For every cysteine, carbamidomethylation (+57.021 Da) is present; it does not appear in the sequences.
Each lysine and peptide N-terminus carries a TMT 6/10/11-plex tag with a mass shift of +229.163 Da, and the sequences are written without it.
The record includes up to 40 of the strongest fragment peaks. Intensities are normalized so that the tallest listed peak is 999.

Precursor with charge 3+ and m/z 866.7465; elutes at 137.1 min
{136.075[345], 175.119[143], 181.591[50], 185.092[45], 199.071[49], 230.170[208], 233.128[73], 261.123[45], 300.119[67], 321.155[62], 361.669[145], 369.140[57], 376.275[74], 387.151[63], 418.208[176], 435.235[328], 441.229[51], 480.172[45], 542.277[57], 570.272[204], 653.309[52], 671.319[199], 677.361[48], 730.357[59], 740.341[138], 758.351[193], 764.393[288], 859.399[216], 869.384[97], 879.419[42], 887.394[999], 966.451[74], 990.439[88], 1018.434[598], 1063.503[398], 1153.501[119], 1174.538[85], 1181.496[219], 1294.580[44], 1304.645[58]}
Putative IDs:
  N[Ammonia-loss]GGETSEMYLIQPSDSIEPYR [0.70]
Neutral mass: 2597.218 Da
Fragment annotation: 136.075 = imm(Y), 175.119 = y1, 185.092 = internal-PS, 230.170 = whole tag, 233.128 = internal-PY-CO, 261.123 = internal-PY, 300.119 = internal-PSD, 321.155 = y2-NH3, 387.151 = internal-PSDS, 418.208 = y3-NH3, 435.235 = y3, 441.229 = b3, 542.277 = a4, 570.272 = b4, 653.309 = b5-H2O, 671.319 = b5, 677.361 = y5, 730.357 = a6, 740.341 = b6-H2O, 758.351 = b6, 764.393 = y6, 859.399 = a7, 869.384 = b7-H2O, 879.419 = y7, 887.394 = b7, 966.451 = y8, 990.439 = a8, 1018.434 = b8, 1063.503 = y9, 1153.501 = a9, 1174.538 = y10-NH3, 1181.496 = b9, 1294.580 = b10, 1304.645 = y11

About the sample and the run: The sample under study is from Sus scrofa domesticus. Sample conditions: material: lung tissue; tmt mix: control and hydrogen sulfide inhalation lung samples; fraction: fraction 4. Proteins were cut into peptides with trypsin. Instrument: Orbitrap Fusion Lumos (fragmentation by HCD).